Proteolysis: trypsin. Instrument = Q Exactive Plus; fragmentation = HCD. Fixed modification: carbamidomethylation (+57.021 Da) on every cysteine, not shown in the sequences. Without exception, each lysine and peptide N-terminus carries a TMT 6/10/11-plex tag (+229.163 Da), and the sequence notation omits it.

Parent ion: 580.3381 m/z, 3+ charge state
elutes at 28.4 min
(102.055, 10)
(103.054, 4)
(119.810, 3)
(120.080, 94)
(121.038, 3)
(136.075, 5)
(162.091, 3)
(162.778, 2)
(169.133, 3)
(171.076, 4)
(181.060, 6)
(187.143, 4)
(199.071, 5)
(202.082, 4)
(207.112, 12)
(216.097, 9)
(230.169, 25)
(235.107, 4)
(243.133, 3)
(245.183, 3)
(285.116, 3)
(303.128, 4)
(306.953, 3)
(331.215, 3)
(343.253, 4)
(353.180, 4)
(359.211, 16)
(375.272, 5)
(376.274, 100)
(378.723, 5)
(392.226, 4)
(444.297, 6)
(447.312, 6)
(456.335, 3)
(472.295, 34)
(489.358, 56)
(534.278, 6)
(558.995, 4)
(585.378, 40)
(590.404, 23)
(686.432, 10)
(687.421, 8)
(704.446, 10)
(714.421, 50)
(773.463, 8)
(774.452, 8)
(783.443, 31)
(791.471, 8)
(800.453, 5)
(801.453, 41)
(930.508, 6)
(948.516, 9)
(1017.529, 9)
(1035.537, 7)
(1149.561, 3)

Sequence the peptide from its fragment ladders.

The uncharged mass of the precursor at m/z 580.3381 (3+) is 1737.992 Da.

y series, C-terminal end first, starting from the mass of water plus a proton (19.018):
y1 376.274: +357.256 = K(+229.16)
y2 489.358: +113.084 = L/I
y3 590.404: +101.046 = T
y4 704.446: +114.042 = N
From the end of the y ladder to the whole peptide (MH+): 1034.55 = residues not identified by this step

Starting from a proton (1.007), the b series reads from the N-terminus:
b1 359.211: +358.204 = E with the terminal +229.16
b2 472.295: +113.084 = L/I
b3 585.378: +113.083 = L/I
b4 714.421: +129.043 = E
b5 801.453: +87.032 = S
b6 948.516: +147.063 = F

From b 948.516, y 704.446 and the neutral mass: 87.05 = S

The matching sequence is EIIESFSNTIK, which has a calculated mass of 1737.992 Da. Telling L from I takes more than these masses.

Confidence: 99%
Fragment assignments: y1 at 376.274, y2 at 489.358, y2²⁺ at 245.183, y3 at 590.404, y4 at 704.446, b1 at 359.211, b2 at 472.295, b3 at 585.378, b4 at 714.421, b5 at 801.453, b6 at 948.516, y4-H2O at 686.432, y4-NH3 at 687.421, y5-H2O at 773.463, y5-NH3 at 774.452, b5-H2O at 783.443, b6-H2O at 930.508, a1 at 331.215, a2 at 444.297, internal-SN at 202.082, internal-SF-CO at 207.112, internal-NT at 216.097, internal-SF at 235.107, internal-IE at 243.133, internal-SNT-H2O at 285.116, internal-SNT at 303.128, immonium E at 102.055, immonium F at 120.080, cleaved tag at 230.169